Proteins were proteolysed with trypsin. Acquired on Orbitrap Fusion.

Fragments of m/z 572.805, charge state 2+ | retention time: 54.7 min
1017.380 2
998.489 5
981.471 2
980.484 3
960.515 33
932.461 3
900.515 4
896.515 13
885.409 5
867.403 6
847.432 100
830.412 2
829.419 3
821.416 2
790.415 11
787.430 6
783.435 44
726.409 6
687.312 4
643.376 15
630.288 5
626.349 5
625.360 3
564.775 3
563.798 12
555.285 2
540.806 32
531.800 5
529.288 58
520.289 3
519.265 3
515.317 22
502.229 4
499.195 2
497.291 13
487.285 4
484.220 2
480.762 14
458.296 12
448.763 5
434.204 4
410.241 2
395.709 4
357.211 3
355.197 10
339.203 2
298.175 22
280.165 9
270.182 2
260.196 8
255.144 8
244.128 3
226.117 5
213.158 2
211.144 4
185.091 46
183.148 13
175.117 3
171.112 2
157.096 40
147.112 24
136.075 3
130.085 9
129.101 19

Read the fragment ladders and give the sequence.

In neutral form, the 2+ precursor at m/z 572.805 has a mass of 1143.595 Da.

y series, read from the C-terminus, starting from water plus a proton (19.018):
y1 147.112: +128.094 = K
y2 260.196: +113.084 = L/I
y4 458.296: +198.100 = a gap, perhaps P + T
y5 515.317: +57.021 = G
y6 643.376: +128.059 = Q
y7 790.415: +147.039 = M(+15.99)
y8 847.432: +57.017 = G
y9 960.515: +113.083 = L/I
Delta (MH+ - last y): 184.09 = a gap, perhaps P + S

Reading from the N-terminal end, the b series starts at a proton (1.007):
b2 185.091: +184.084 = a gap, perhaps P + S
b3 298.175: +113.084 = L/I
b4 355.197: +57.022 = G
b5 502.229: +147.032 = M(+15.99)
b6 630.288: +128.059 = Q
b7 687.312: +57.024 = G
b9 885.409: +198.097 = a gap, perhaps P + T
b10 998.489: +113.080 = L/I
Subtracting water and the last b ion from MH+: 128.10 = K

Result: [184.084]LGM(+15.99)QG[198.097]LK, incomplete where a mass is shown. L stands for leucine or isoleucine, which have the same mass.

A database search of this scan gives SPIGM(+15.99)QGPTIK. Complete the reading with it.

- SP: calculated 184.085, observed 184.084
- PT: calculated 198.100, observed 198.097
The peptide's calculated mass is 1143.596 Da.

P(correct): 0.99
Matched peaks: {"y(8)": 847.432, "y(10)^2+": 529.288, "b(2)": 185.091, "y(8)-CH4SO": 783.435, "a(2)": 157.096, "y(9)": 960.515, "parent-CH4SO^2+": 540.806, "y(1)": 147.112, "y(5)": 515.317, "b(3)": 298.175, "y(1)-H2O": 129.101, "y(6)": 643.376, "y(9)^2+": 480.762, "y(10)-CH4SO^2+": 497.291, "y(9)-CH4SO": 896.515, "internal PI-CO": 183.148, "parent-H2O^2+": 563.798, "y(4)": 458.296, "y(7)": 790.415, "b(4)": 355.197, "y(1)-NH3": 130.085, "b(3)-H2O": 280.165, "y(2)": 260.196, "y(7)-CH4SO": 726.409, "b(9)-H2O": 867.403, "y(6)-NH3": 626.349, "y(9)-CH4SO^2+": 448.763, "b(9)": 885.409, "b(10)": 998.489, "b(6)": 630.288, "b(7)": 687.312, "b(5)": 502.229, "internal PI": 211.144, "y(7)^2+": 395.709, "b(10)-H2O": 980.484, "y(6)-H2O": 625.360, "y(8)-H2O": 829.419, "b(9)-CH4SO": 821.416, "y(8)-NH3": 830.412, "b(5)-H2O": 484.220, "internal IG": 171.112, "a(3)": 270.182, "b(10)-NH3": 981.471}